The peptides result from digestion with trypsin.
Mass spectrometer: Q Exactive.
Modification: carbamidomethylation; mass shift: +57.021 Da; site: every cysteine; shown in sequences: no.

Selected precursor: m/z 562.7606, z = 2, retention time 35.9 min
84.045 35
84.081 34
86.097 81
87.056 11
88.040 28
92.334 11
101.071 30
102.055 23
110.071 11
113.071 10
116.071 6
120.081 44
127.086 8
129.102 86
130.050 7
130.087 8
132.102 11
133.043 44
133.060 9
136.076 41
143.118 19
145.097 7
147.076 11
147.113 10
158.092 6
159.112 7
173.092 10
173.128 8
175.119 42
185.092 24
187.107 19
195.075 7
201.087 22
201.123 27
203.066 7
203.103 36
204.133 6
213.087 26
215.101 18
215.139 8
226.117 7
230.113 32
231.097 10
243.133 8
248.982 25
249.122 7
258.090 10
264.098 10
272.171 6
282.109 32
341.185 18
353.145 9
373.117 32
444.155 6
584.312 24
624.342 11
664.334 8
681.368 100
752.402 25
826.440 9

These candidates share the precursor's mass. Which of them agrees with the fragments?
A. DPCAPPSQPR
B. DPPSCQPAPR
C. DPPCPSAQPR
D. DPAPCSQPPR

The answer is A, DPCAPPSQPR.

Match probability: 99%
Peak annotations:
  175.119 y1+
  272.171 y2+
  584.312 y5+
  681.368 y6+
  341.185 y6++
  752.402 y7+
  213.087 b2+
  373.117 b3+
  444.155 b4+
  158.092 y1-NH3+
  664.334 y6-NH3+
  195.075 b2-H2O+
  88.040 a1+
  185.092 a2+
  84.045 imm Q-NH3
  101.071 imm Q
  133.043 imm C(cam)